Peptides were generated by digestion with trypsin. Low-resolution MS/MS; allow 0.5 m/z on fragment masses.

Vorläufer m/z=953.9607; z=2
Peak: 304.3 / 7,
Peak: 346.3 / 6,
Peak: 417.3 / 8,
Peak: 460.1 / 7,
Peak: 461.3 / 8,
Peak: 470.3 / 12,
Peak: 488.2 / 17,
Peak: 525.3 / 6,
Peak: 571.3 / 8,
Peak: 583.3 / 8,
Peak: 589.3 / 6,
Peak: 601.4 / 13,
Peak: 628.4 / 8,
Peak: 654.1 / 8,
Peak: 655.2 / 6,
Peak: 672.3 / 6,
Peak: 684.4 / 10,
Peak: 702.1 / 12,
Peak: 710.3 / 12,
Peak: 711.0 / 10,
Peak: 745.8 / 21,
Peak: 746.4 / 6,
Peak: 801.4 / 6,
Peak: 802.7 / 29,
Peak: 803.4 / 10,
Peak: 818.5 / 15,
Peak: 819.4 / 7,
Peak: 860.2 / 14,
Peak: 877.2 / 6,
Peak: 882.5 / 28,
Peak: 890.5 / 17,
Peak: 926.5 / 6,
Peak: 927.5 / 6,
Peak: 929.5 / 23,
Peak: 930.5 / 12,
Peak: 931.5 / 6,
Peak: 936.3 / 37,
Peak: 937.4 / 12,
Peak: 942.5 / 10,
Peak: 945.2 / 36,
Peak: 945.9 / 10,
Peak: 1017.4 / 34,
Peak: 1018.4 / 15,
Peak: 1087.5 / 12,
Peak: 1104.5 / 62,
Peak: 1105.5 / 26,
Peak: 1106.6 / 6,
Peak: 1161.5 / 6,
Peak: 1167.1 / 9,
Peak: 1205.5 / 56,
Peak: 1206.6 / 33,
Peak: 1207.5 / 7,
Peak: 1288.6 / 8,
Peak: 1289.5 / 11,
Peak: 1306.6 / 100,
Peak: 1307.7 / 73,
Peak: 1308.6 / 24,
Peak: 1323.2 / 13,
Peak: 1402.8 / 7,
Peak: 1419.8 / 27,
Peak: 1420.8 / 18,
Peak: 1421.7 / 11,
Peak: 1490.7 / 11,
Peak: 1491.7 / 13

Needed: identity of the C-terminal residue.
K (lysine).

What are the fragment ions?
346.3 = y3 +AKK; 461.3 = y4 +D; 818.5 = y7 +NNE; 1017.4 = y9 +AQ; 1104.5 = y10 +S; 1205.5 = y11 +T; 1306.6 = y12 +T; 654.1 = y12^2+; 1419.8 = y13 +I; 710.3 = y13^2+; 1490.7 = y14 +A; 745.8 = y14^2+; 802.7 = y15^2+ +I; 860.2 = y16^2+ +D; 304.3 = b3 +GMD; 417.3 = b4 +I; 488.2 = b5 +A; 601.4 = b6 +I; 803.4 = b8 +TT; 890.5 = b9 +S; 801.4 = y7-NH3; 929.5 = y8-NH3; 1087.5 = y10-NH3; 1288.6 = y12-H2O; 1402.8 = y13-NH3; 470.3 = b5-H2O; 583.3 = b6-H2O; 684.4 = b7-H2O; 460.1 = a5; 1289.5 = y12-NH3 or a13; 945.2 = prec-H2O^2+; 819.4 = y7 iso1; 930.5 = y8-NH3 iso1; 1018.4 = y9 iso1; 1105.5 = y10 iso1; 1206.6 = y11 iso1; 1307.7 = y12 iso1; 1420.8 = y13 iso1

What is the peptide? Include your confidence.
GMDIAITTSAQNNEDAKK
Confidence: 99%
Close rivals: none found

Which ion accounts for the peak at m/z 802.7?
Ion y15^2+ is the peak at m/z 802.7: the last 15 residues (IAITTSAQNNEDAKK), charge 2+.

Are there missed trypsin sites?
1; cleavage was missed after K17.